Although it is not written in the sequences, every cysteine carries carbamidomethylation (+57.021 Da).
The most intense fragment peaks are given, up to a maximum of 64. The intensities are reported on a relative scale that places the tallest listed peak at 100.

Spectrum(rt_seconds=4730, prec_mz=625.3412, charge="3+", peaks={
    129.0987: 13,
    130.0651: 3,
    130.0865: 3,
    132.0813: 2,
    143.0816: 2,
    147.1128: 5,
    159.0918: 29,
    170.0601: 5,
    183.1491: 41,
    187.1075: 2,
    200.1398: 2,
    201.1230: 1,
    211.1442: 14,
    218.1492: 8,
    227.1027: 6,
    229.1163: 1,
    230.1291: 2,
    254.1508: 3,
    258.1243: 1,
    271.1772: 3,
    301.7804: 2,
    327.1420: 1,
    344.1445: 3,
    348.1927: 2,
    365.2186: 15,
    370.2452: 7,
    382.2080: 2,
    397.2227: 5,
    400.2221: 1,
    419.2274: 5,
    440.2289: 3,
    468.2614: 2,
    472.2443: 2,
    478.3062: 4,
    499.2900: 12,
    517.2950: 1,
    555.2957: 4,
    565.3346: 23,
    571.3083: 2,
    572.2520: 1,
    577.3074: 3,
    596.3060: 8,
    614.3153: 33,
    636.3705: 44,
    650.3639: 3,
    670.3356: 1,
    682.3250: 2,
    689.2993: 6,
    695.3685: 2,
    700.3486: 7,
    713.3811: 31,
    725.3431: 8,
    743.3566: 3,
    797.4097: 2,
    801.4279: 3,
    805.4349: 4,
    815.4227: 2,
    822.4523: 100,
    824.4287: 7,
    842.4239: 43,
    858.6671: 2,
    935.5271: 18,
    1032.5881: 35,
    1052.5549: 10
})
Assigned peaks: 147.11 (y1), 218.15 (y2), 365.22 (y3), 478.31 (y4), 565.33 (y5), 636.37 (y6), 822.45 (y7), 935.53 (y8), 1032.59 (y9), 143.08 (b2), 271.18 (b3), 370.25 (b4), 499.29 (b5), 614.32 (b6), 713.38 (b7), 842.42 (b8), 1052.55 (b10), 130.09 (y1-NH3), 200.14 (y2-H2O), 201.12 (y2-NH3), 348.19 (y3-NH3), 805.43 (y7-NH3), 254.15 (b3-NH3), 596.31 (b6-H2O), 695.37 (b7-H2O), 183.15 (internal-PI-CO), 211.14 (internal-PI), 227.10 (internal-EP), 229.12 (internal-VE), 230.13 (internal-WA-CO), 258.12 (internal-WA), 344.14 (internal-VED), 397.22 (internal-PIW), 419.23 (internal-ASLF), 468.26 (internal-PIWA), 555.30 (internal-PIWAS), 159.09 (Imm-W)
Possible identities:
  AAKVEDVEPIWASLFAK - 99%
Mods: none
Chemical formula: C88H136N20O25
Precursor mass error: +1.7 ppm
Share of listed intensity explained: 86%
Bonds covered: 15 of 16
Protein's organism: Sordaria macrospora
Measured neutral mass: 1873.002 Da
Stretches of unproven order: none

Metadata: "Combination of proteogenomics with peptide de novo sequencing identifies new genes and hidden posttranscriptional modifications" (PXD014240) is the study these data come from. The sample was obtained from Sordaria macrospora. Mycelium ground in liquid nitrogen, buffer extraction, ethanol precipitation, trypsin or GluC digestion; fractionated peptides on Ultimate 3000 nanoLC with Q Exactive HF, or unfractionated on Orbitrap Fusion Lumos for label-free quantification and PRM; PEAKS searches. Sample conditions: strain: R19027 (wild type); genotype: wild type; genome: PRJNA391581; material: mycelium; time: 7 days; medium: BMM liquid medium; method: trypsin digestion, pH 8. Protease for the digest: trypsin.